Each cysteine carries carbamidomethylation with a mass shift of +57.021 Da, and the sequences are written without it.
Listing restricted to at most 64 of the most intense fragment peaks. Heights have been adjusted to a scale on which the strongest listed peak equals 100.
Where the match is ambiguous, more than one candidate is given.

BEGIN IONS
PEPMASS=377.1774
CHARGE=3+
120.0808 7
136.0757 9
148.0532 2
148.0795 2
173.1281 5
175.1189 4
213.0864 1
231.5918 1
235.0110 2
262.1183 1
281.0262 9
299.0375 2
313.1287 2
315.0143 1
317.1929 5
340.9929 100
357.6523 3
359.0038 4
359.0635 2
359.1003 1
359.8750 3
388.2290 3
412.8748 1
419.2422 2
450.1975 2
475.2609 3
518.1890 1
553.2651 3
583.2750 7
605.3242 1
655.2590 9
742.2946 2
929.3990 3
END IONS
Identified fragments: 175.1189 -> y(1), 317.1929 -> y(3), 388.2290 -> y(4), 475.2609 -> y(5), 929.3990 -> y(9), 655.2590 -> b(6), 742.2946 -> b(7), 173.1281 -> a(2)
Candidate: SITLSDSAAAR plus a calcium ion in place of two protons (+37.947 Da), site not determined [fairly high]
Neutral mass: 1128.510 Da

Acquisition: Protease for the digest: trypsin. MS/MS acquired on Orbitrap Fusion Lumos. Where isotope peaks gave a fragment's charge, it was converted to its singly charged m/z.